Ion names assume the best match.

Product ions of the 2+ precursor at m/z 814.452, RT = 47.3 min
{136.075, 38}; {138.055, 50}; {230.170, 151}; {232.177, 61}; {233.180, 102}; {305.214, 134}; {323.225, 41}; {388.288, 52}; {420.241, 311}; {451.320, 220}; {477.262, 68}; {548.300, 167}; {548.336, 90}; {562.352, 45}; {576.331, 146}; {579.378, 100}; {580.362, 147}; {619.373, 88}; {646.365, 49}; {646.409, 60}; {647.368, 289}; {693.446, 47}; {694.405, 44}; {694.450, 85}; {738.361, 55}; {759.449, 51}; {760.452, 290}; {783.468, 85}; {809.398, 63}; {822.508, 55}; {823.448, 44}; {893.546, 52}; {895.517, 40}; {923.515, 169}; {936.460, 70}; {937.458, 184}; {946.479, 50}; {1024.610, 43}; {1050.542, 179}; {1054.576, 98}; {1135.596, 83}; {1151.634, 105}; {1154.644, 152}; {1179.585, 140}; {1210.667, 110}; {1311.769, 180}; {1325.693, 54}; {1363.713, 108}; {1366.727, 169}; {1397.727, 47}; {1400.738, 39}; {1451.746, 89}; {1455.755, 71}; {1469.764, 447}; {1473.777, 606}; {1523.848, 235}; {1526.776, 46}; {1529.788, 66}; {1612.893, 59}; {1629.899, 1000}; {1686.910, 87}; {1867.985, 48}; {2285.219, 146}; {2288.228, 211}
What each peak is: 305.21: tag ion, 420.24: b1, 451.32: y1, 477.26: b2, 548.34: a3, 562.35: y2-H2O, 576.33: b3, 580.36: y2, 693.45: y3, 1151.63: y7
Peptide candidates:
1. (+304.21)-DGVC(+57.02)AQIEK(+304.21) [90%]
Calculated mass: 1626.8896 Da | Intensity explained: 16% | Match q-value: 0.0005 | Protein match: CaM kinase-like vesicle-associated protein (Camkv, Q63092) | Residues: 298-306 | Neutral mass: 1626.889 Da | Residues the ladder does not order: C4-Q6

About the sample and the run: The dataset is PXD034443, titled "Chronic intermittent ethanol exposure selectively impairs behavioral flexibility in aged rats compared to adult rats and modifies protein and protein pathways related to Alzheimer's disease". The biological source of the sample is Rattus norvegicus. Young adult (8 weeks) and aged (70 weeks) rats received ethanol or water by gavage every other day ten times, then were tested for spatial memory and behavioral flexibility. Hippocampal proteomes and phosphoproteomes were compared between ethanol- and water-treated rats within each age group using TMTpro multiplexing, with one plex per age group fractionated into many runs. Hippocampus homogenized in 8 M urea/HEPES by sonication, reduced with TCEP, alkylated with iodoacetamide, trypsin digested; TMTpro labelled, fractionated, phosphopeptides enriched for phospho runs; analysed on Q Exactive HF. Experimental condition: material: hippocampus; time: aged (70 weeks old at start); tmt mix: ethanol gavage and water gavage rats; fraction: 21. Digestion was done with trypsin. The instrument used was Q Exactive HF.